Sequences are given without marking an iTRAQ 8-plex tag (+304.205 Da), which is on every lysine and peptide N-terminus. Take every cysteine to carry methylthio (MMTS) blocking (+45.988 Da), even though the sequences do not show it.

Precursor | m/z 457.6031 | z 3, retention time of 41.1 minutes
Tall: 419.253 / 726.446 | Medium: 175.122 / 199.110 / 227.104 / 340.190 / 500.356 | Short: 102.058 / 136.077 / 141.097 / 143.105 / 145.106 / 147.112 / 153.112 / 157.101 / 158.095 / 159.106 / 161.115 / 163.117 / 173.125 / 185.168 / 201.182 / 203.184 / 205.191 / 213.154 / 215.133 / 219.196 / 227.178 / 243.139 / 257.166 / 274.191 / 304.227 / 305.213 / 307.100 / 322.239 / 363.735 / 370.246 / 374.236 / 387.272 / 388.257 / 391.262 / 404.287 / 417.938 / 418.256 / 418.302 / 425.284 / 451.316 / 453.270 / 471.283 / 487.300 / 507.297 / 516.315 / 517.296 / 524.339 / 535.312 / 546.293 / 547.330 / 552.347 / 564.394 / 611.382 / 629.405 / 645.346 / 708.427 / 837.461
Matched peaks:
175.122 y1
274.191 y2
387.272 y3
500.356 y4
629.405 y5
726.446 y6
363.735 y6(2+)
419.253 b1
516.315 b2
645.346 b3
158.095 y1-NH3
257.166 y2-NH3
370.246 y3-NH3
611.382 y5-H2O
708.427 y6-H2O
391.262 a1
199.110 int. PE-CO
227.104 int. PE
227.178 int. LL
340.190 int. PEL
305.213 tag ion
ID: NPEPELLVR (confidence 99%)
Formula: C54[13C]7H103N16[15N]O18 | Monoisotopic mass: 1369.7872 Da | Mass error: +0.2 ppm | Backbone bonds with an ion: 8 of 8 | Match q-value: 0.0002 | From protein: Neutral alpha-glucosidase AB (GANAB, Q14697) | Location: 654-662 | Protein's organism: Homo sapiens | Residues the ladder does not order: none

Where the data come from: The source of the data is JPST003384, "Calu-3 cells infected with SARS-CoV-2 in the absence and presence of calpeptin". The sample analysed here came from Homo sapiens. Recorded for this sample: strain: Calu-3; material: cells. Proteolysis: trypsin. The mass spectrometer used for acquisition was TripleTOF 5600.